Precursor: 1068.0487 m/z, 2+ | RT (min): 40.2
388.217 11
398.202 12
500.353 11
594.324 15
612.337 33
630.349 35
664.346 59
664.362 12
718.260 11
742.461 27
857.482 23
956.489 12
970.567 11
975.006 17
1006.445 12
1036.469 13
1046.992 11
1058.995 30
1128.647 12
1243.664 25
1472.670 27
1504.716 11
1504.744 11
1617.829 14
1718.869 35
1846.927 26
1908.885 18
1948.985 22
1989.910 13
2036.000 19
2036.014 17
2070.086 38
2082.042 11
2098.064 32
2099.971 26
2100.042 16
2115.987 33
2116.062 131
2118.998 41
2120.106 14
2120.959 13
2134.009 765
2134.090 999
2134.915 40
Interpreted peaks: y4 (500.353) | y6 (742.461) | y7 (857.482) | y8 (970.567) | y10 (1128.647) | y11 (1243.664) | y13 (1504.744) | y14 (1617.829) | y15 (1718.869) | y17 (1846.927) | b7 (630.349) | b10 (1006.445) | b5-H2O (398.202) | b7-H2O (612.337) | parent (2134.090)
Suggested sequence: VSTGATLNM[+15.9949]N[+0.9840]GTLDNQVIIR at M+1 0.90
Modifications: oxidation on M9 and deamidation on N10; Chemical formula: C88H152N26O33S; Calculated monoisotopic mass: 2133.0736 Da; Matched intensity: 47%; Backbone bonds with an ion: 10 of 19; Source protein: Right-handed parallel beta-helix repeat-containing protein (D1632_18045, A0A3M7L648); Location: 203-222; Observed mass: 2134.083 Da (M+1 peak)

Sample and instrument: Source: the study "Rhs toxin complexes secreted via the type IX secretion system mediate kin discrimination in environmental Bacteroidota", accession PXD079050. Derived from Chryseobacterium nematophagum. The enzyme used for digestion was trypsin. The experiment used timsTOF HT as its mass spectrometer.